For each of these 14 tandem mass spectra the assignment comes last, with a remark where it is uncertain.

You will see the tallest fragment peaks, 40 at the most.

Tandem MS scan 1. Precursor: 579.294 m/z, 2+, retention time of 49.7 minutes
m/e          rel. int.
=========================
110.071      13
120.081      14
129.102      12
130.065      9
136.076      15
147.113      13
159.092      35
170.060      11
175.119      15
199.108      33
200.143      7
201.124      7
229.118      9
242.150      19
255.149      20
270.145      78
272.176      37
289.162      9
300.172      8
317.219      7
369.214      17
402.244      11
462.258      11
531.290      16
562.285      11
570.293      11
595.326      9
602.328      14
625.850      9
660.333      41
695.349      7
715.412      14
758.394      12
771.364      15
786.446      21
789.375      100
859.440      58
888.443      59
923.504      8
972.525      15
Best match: [Formyl]-IGAVEEELNR
Posterior probability: 90%
Next best: none in contention
Elemental formula: C48H80N14O19
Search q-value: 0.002
Observed mass: 1156.573 Da
What each peak is: 789.375 [y6+], 270.145 [b3+], 888.443 [y7+], 660.333 [y5+], 199.108 [b2+], 242.150 [a3+], 369.214 [b4+], 531.290 [y4+], 175.119 [y1+], 771.364 [y6-H2O+], 402.244 [y3+], 570.293 [p-H2O++], 289.162 [y2+], 229.118 [int. VE], 201.124 [int. VE-CO]

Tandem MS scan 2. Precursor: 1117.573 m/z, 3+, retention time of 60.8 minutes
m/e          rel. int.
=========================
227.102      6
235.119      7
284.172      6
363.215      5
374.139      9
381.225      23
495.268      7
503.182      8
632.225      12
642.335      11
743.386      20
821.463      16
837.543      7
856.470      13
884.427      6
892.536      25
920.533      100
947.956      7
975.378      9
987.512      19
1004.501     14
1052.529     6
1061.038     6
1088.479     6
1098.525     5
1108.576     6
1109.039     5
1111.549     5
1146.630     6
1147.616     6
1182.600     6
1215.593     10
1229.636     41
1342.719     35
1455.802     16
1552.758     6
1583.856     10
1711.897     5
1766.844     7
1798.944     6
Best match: GPRPVQSVVPEM[Oxidation]EESGAQLLLEMLTFNPHK at M+1
Posterior probability: 99%
Next best: none in contention
Elemental formula: C147H237N39O46S2
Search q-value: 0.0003
Observed mass: 3349.697 Da (M+1 peak)
What each peak is: 920.533 [b9+], 1229.636 [y10+], 1342.719 [y11+], 892.536 [a9+], 381.225 [y3+], 743.386 [y6+], 987.512 [y8+], 821.463 [b8+], 1455.802 [y12+], 1004.501 [b19++], 856.470 [y7+], 632.225 [int. PEM[Oxidation]EE], 642.335 [y5+], 1583.856 [y13+], 1215.593 [y21++], 374.139 [int. PEM[Oxidation]], 503.182 [int. PEM[Oxidation]E], 947.956 [b18++], 495.268 [y4+], 235.119 [int. PH], 1766.844 [b17+], 1061.038 [b20++], 1146.630 [b11+], 1798.944 [y16+], 1052.529 [b20-NH3++], 1108.576 [b21-H2O++], 227.102 [int. PE], 284.172 [y2+], 363.215 [y3-H2O+]

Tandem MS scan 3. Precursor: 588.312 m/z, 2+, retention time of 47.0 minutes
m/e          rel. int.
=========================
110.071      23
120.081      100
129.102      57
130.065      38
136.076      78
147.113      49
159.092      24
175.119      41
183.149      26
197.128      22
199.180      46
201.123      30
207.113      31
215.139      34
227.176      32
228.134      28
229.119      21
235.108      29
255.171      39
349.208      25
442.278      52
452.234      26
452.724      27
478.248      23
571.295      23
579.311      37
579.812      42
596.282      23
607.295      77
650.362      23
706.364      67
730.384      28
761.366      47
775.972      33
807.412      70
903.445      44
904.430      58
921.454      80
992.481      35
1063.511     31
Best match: [Formyl]-LLNTVEETTK
Posterior probability: 75%
Next best: none in contention
Observed mass: 1174.609 Da
What each peak is: 921.454 [y8+], 607.295 [y5+], 807.412 [y7+], 706.364 [y6+], 904.430 [y8-NH3+], 129.102 [y1-H2O+], 147.113 [y1+], 903.445 [y8-H2O+], 579.812 [p-H2O++ isotope], 255.171 [b2+], 579.311 [p-H2O++], 227.176 [a2+], 349.208 [y3+], 478.248 [y4+]

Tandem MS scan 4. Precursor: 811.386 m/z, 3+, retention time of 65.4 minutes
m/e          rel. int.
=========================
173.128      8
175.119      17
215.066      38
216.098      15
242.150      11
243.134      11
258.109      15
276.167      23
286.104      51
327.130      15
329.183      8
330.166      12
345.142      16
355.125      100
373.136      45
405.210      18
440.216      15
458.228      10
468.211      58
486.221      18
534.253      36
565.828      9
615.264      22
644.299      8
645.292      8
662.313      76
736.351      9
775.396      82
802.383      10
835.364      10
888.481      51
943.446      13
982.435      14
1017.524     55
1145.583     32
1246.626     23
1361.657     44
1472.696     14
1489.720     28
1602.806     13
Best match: [Formyl]-DAASLESQLQDTQELLQEETR
Posterior probability: 85%
Next best: none in contention
Elemental formula: C99H162N28O43
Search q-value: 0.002
Observed mass: 2431.136 Da
What each peak is: 355.125 [b4-H2O+], 775.396 [y6+], 662.313 [y5+], 468.211 [b5-H2O+], 1017.524 [y8+], 286.104 [b3+], 888.481 [y7+], 373.136 [b4+], 1361.657 [y11+], 215.066 [b2+], 534.253 [y4+], 1145.583 [y9+], 1489.720 [y12+], 1246.626 [y10+], 276.167 [y2+], 615.264 [b6+], 405.210 [y3+], 486.221 [b5+], 175.119 [y1+], 345.142 [a4+], 258.109 [a3+], 216.098 [int. SQ], 1472.696 [y12-NH3+], 943.446 [b9+], 1602.806 [y13+], 330.166 [int. SLE], 242.150 [int. QL], 243.134 [int. LE], 458.228 [a5+], 736.351 [y12-H2O++], 329.183 [int. SQL], 644.299 [y5-H2O+], 645.292 [y5-NH3+]

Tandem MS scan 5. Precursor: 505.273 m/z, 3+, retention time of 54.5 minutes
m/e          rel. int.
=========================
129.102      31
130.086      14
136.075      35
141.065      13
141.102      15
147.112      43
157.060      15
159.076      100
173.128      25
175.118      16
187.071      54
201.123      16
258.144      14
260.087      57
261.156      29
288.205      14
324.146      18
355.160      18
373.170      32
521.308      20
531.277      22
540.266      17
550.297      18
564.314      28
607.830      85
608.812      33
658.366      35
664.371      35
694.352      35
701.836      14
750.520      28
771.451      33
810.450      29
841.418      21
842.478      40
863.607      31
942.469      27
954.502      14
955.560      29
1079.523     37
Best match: DALSD[Carbamidomethyl]LALHFLNK
Posterior probability: 75%
Next best: none in contention
Observed mass: 1512.797 Da
What each peak is: 159.076 [a2+], 607.830 [y10++], 260.087 [int. SD[Carbamidomethyl]], 187.071 [b2+], 147.112 [y1+], 664.371 [y11++], 658.366 [y5+], 771.451 [y6+], 373.170 [int. LSD[Carbamidomethyl]], 129.102 [y1-H2O+], 261.156 [y2+], 564.314 [y9++], 173.128 [int. LS-CO], 521.308 [y4+], 355.160 [int. LSD[Carbamidomethyl]-H2O], 201.123 [int. LS], 130.086 [y1-NH3+]

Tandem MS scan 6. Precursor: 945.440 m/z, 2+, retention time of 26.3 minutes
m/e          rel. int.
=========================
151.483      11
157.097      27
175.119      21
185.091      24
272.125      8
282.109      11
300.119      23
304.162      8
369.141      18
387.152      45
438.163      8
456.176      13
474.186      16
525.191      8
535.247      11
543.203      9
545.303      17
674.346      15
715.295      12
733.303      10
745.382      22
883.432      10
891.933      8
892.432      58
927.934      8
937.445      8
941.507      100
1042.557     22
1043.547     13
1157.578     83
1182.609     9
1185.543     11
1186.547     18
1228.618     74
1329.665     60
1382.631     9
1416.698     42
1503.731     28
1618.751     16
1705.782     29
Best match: SPSDSSTAS[Formyl]TPVAEQIER
Posterior probability: 90%
Next best: none in contention
Elemental formula: C76H124N22O34
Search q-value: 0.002
Observed mass: 1888.865 Da
What each peak is: 941.507 [y8+], 1157.578 [y10+], 1228.618 [y11+], 1329.665 [y12+], 387.152 [b4+], 1416.698 [y13+], 1705.782 [y16+], 1503.731 [y14+], 157.097 [a2+], 185.091 [b2+], 300.119 [int. PSD], 1042.557 [y9+], 745.382 [y6+], 175.119 [y1+], 369.141 [b4-H2O+], 545.303 [y4+], 474.186 [b5+], 1618.751 [y15+], 674.346 [y5+], 456.176 [b5-H2O+], 715.295 [b8-H2O+], 282.109 [int. PSD-H2O], 733.303 [b8+], 543.203 [b6-H2O+], 272.125 [b3+], 304.162 [y2+]

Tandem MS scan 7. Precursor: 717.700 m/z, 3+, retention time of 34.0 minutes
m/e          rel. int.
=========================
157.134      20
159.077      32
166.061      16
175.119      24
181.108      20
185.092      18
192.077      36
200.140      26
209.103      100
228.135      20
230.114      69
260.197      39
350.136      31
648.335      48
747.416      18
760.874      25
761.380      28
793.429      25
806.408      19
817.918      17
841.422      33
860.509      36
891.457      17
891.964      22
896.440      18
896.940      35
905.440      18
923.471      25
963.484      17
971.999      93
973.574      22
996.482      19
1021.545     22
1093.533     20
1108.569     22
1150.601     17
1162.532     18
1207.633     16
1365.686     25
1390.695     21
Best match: AHPPVTSAPLSPPQPNDLYK + a sodium ion in place of a proton (+21.982 Da) (site open)
Posterior probability: 40%
Next best: none in contention
Observed mass: 2150.078 Da
What each peak is: 209.103 [b2+], 971.999 [y18++], 648.335 [y18+++], 923.471 [y17++], 1390.695 [y12+], 181.108 [a2+], 1093.533 [y9+], 996.482 [y8+], 963.484 [y18-NH3++]

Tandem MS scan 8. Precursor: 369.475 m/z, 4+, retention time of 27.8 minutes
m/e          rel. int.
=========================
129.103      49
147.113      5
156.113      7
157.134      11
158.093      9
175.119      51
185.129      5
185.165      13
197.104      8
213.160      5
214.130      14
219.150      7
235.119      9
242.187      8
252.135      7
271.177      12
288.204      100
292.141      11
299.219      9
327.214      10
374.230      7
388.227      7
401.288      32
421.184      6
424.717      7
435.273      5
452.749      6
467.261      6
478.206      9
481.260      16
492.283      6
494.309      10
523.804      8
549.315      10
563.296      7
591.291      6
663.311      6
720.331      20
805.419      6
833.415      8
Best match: LKLEPH[Carbamidomethyl]EGLLLR
Posterior probability: 55%
Next best: LKLEPHE[Carbamidomethyl]GLLLR 10%; LKLE[Carbamidomethyl]PHEGLLLR 5%
These differ only in where the modification sits.
Observed mass: 1473.871 Da
What each peak is (top candidate): 288.204 [y2+], 175.119 [y1+], 401.288 [y3+], 481.260 [b8++], 271.177 [y2-NH3+], 292.141 [int. PH[Carbamidomethyl]], 478.206 [int. PH[Carbamidomethyl]EG], 158.093 [y1-NH3+], 242.187 [b2+], 388.227 [b6++], 421.184 [int. EPH[Carbamidomethyl]], 591.291 [int. PH[Carbamidomethyl]EGL], 452.749 [b7++]

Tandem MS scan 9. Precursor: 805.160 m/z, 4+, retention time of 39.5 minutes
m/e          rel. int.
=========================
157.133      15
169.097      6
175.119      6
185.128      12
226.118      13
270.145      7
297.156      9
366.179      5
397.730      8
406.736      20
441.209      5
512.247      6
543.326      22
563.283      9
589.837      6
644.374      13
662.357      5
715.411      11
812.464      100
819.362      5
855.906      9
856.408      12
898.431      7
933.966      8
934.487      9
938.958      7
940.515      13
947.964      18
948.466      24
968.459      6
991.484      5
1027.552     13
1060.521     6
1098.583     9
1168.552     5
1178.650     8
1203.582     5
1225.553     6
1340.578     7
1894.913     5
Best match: ALLGTVN[Deamidated]GGPQHWHDGPGVPQASGAPATPSALR
Posterior probability: 70%
Next best: none in contention
Observed mass: 3216.611 Da
What each peak is: 812.464 [y8+], 948.466 [b19++ isotope], 543.326 [y5+], 406.736 [y8++], 947.964 [b19++], 157.133 [a2+], 226.118 [int. PQ], 1027.552 [y11+], 644.374 [y6+], 940.515 [y10+], 185.128 [b2+], 715.411 [y7+], 1098.583 [y12+], 297.156 [int. PQA], 397.730 [y8-H2O++], 270.145 [int. PAT], 898.431 [b18++], 938.958 [b19-H2O++], 1060.521 [b21++], 169.097 [int. AP], 175.119 [y1+], 512.247 [int. PQASGA], 662.357 [y14++], 1203.582 [b25++], 1894.913 [b19+], 441.209 [int. PQASG]

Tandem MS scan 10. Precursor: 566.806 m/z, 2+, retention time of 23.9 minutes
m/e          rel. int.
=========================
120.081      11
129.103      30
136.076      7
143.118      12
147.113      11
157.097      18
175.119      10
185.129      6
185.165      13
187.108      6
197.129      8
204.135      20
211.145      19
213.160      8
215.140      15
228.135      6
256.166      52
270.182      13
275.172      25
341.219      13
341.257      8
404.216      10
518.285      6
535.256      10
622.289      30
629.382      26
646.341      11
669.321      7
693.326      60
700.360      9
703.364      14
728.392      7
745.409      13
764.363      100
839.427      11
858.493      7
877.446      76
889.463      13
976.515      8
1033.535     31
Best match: VGVLAASMEAK[Carbamidomethyl]
Posterior probability: 45%
Next best: VGVLAASME[Carbamidomethyl]AK 15%
These differ only in where the modification sits.
Observed mass: 1131.597 Da
What each peak is (top candidate): 764.363 [y7+], 877.446 [y8+], 693.326 [y6+], 256.166 [b3+], 1033.535 [y10+], 622.289 [y5+], 129.103 [a2+], 275.172 [y2+], 204.135 [y1+], 157.097 [b2+], 341.219 [int. GVLA], 185.165 [int. VL-CO], 270.182 [int. GVL], 535.256 [y4+], 404.216 [y3+], 213.160 [int. VL], 976.515 [y9+], 185.129 [int. LA], 187.108 [y1-NH3+]

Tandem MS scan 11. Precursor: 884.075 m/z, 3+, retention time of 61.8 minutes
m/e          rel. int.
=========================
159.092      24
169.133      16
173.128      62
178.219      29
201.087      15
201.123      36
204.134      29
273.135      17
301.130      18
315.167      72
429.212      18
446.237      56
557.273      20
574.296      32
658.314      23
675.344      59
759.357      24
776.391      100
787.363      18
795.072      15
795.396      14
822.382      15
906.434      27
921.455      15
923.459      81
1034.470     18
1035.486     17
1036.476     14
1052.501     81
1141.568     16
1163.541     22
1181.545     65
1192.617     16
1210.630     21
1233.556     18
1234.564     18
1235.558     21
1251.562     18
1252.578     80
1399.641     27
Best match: not identified
Observed mass: 2649.203 Da

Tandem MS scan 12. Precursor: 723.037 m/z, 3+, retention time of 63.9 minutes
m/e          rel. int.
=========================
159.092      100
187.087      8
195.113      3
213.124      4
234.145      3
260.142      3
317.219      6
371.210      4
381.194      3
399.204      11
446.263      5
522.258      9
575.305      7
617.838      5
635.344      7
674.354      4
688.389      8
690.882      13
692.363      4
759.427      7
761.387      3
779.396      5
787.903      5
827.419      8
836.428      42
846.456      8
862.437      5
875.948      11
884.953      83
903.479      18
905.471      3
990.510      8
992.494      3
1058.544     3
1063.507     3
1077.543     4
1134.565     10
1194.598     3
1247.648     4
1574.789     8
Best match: [Formyl]-IAWPPPTELGSSGSALEEGIK
Posterior probability: 75%
Next best: none in contention
Observed mass: 2166.089 Da
What each peak is: 159.092 [immonium W], 884.953 [y18++], 836.428 [y17++], 903.479 [y9+], 875.948 [y18-H2O++], 399.204 [b3+], 1134.565 [y12+], 522.258 [int. PPPTE], 1574.789 [y16+], 688.389 [y6+], 990.510 [y10+], 846.456 [y8+], 827.419 [y17-H2O++], 635.344 [int. PPPTEL], 759.427 [y7+], 575.305 [y5+], 317.219 [y3+], 446.263 [y4+], 787.903 [y16++], 779.396 [y16-NH3++], 371.210 [a3+], 1077.543 [y11+], 213.124 [b2+], 1247.648 [y13+], 195.113 [b2-H2O+], 381.194 [b3-H2O+]

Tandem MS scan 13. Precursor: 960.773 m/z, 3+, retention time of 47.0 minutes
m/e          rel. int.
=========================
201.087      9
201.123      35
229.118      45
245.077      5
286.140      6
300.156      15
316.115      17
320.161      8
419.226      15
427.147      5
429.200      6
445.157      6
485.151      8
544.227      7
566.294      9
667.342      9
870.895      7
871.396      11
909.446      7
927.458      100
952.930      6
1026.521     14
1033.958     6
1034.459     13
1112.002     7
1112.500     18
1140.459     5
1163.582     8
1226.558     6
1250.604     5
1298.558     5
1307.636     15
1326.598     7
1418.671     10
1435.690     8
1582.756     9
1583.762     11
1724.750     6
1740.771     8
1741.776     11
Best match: VEAEDVGVYYC[Trioxidation]AHNLELPYTFGGGTK
Posterior probability: 30%
Next best: none in contention
Observed mass: 2879.297 Da
What each peak is: 927.458 [y9+], 229.118 [b2+], 201.123 [a2+], 316.115 [int. AED], 300.156 [b3+], 419.226 [y5+], 566.294 [y6+], 201.087 [int. EA], 667.342 [y7+], 320.161 [int. GVY], 909.446 [y9-H2O+], 544.227 [b5+], 1326.598 [y24++], 1226.558 [y22++], 445.157 [int. EAED], 429.200 [b4+], 245.077 [int. ED]

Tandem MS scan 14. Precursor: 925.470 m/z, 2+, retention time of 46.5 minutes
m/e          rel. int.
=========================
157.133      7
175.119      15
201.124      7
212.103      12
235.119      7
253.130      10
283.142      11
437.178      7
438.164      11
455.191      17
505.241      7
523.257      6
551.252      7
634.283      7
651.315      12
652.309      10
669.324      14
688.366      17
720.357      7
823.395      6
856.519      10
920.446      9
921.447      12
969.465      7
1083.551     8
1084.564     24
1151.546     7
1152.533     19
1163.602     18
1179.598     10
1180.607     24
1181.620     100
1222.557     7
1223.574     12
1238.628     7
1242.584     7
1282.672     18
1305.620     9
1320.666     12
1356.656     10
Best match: DGPNALTPPPTTPEW[Oxidation]IK
Posterior probability: 30%
Next best: DGPNALTPPPTTP[Oxidation]EWIK 5%
These differ only in where the modification sits.
Observed mass: 1848.925 Da
What each peak is (top candidate): 1181.620 [y10+], 1084.564 [y9+], 1282.672 [y11+], 1163.602 [y10-H2O+], 455.191 [b5+], 688.366 [y5+], 669.324 [b7+], 651.315 [b7-H2O+], 212.103 [int. PN], 438.164 [b5-NH3+], 283.142 [int. PNA], 437.178 [b5-H2O+], 551.252 [b6-NH3+], 1242.584 [b13-NH3+]

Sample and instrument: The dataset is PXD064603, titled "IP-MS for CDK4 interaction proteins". This sample is of Homo sapiens origin. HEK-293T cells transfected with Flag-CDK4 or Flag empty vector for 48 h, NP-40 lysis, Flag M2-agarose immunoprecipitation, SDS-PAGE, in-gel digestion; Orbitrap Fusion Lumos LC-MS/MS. Sample details: strain: HEK-293T; material: cells; genotype: Flag-CDK4 overexpression; treatment: anti-Flag immunoprecipitation; time: 48 h after transfection; extract: Flag M2-agarose pull-down, SDS-PAGE. Proteolysis was carried out with trypsin. Instrument and fragmentation method: Orbitrap Fusion Lumos, HCD.